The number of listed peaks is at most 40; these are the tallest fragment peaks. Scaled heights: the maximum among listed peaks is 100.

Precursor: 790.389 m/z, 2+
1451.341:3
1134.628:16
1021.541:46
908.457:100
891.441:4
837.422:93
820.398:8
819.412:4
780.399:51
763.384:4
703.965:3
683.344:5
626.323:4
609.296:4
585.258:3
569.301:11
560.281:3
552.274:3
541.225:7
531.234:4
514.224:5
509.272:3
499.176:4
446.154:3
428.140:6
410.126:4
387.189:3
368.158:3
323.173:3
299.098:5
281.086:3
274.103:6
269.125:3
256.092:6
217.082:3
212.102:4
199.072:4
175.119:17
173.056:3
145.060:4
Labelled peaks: 145.060 = a2, 173.056 = b2, 175.119 = y1, 199.072 = SE-H2O internal, 212.102 = GPG internal, 217.082 = SE internal, 256.092 = GSE-H2O internal, 269.125 = GPGG internal, 274.103 = GSE internal, 299.098 = b4-H2O, 323.173 = GPPA internal, 387.189 = GSEL internal, 428.140 = b5-H2O, 446.154 = b5, 541.225 = b6-H2O, 552.274 = y5-NH3, 569.301 = y5, 609.296 = y6-NH3, 626.323 = y6, 683.344 = y7, 780.399 = y8, 819.412 = y9-H2O, 820.398 = y9-NH3, 837.422 = y9, 891.441 = y10-NH3, 908.457 = y10, 1021.541 = y11, 1134.628 = y12
Interpretation: GDGSELLAGPGGPPAER
Match confidence: 0.99
Modifications: none
Chemical formula: C66H106N20O25
Bond coverage: 10 of 16
From protein: Proline-rich protein 12 (PRR12, Q9ULL5)
Residues whose order the peaks leave open: G1-D2, G3-E5, P13-E16

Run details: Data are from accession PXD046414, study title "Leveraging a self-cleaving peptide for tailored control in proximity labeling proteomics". Species of origin: Homo sapiens. Sample details: material: cells; extract: streptavidin pull-down of biotinylated proteins. Digested with trypsin. Measured on Q Exactive HF. These are deconvoluted peaks, so an ion of higher charge, the precursor included, can appear at its 1+ m/z.